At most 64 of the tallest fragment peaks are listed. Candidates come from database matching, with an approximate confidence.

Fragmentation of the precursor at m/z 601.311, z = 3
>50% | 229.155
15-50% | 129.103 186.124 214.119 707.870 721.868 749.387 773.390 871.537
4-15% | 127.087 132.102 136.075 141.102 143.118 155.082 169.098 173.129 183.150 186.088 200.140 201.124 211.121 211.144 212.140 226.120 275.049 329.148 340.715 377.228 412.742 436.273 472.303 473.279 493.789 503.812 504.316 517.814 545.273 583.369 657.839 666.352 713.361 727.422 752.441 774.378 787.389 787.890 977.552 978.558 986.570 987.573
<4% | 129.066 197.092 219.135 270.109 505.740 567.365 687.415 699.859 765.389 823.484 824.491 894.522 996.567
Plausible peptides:
#1 ARSGGGKRPGFEGGQMPL [90%]
Modifications: none | Molecular formula: C76H124N26O23S | Calculated monoisotopic mass: 1800.9053 Da | Share of listed intensity explained: 27% | Bonds covered: 6 of 17 | Protein: Large ribosomal subunit protein uL15 (rplO, A0A0K2G9M5) | Species: Nitrospira moscoviensis | Observed mass: 1800.911 Da
Explained peaks: y(1) (132.102); b(2)-17 (211.121); y(2)-18 (211.144); y(2) (229.155); y(5) (545.273); b(14)^2 (657.839); b(15)-17^2 (713.361); b(15)^2 (721.868); b(16)^2 (787.389); y(16)^2 (787.890)

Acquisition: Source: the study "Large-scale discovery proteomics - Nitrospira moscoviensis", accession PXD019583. The origin of the sample is Nitrospira moscoviensis. Sample details: strain: M-1; genome: NZ_CP011801.1; material: cells; medium: NOB mineral salts medium with nitrite; setting: membrane bioreactor, steady state; extract: membrane protein fraction (DDM solubilised). The digest was prepared with chymotrypsin. The instrument was Q Exactive.